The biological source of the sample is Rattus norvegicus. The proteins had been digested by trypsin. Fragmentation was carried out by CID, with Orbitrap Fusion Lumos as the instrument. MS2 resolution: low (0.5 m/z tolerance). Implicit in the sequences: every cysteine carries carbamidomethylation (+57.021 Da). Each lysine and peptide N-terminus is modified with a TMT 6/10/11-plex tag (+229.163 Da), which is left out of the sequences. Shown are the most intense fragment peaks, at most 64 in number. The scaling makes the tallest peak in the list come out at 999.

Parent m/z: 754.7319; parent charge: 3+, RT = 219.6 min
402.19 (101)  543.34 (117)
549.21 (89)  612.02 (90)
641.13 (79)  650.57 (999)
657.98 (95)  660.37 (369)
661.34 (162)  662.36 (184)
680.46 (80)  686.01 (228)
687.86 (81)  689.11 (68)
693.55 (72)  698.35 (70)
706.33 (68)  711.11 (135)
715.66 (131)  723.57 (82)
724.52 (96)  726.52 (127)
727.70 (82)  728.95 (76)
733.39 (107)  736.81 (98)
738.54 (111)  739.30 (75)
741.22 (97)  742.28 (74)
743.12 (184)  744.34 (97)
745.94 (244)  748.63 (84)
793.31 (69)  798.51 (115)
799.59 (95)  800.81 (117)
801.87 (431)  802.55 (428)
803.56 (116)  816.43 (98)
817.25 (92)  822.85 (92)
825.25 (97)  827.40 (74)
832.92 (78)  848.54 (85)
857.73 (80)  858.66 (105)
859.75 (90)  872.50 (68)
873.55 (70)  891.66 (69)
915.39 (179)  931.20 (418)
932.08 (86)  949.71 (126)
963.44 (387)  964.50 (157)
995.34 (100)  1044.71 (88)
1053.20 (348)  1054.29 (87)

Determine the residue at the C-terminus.
It is arginine (R).

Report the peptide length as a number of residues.
Peptide length = 18 residues.

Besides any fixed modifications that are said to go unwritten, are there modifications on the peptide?
No, none to report.

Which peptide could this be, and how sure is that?
GDFIPGLRVDGMDILCVR, 99%

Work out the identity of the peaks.
b10^2+ (650.57), b13^2+ (801.87), y16^2+ (931.20), y8 (963.44), y5 (660.37), b4 (662.36), y5 M+1 (661.34), y8 M+1 (964.50), y14^2+ (800.81), b8^2+ (543.34), b6-H2O (798.51), b14^2+ (858.66), b2 (402.19), b16^2+ (995.34), b6 (816.43), b3 (549.21), b17^2+ (1044.71), y15^2+ (857.73)

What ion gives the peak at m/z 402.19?
The signal at m/z 402.19 corresponds to b2, namely the first 2 residues (GD), charge 1+.

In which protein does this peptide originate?
Pyruvate dehydrogenase E1 component subunit alpha, somatic form, mitochondrial (Pdha1, P26284), residues 246 to 263; number of other genes with the same peptide: 1.

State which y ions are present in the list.
y5, y8, y14, y15 and y16.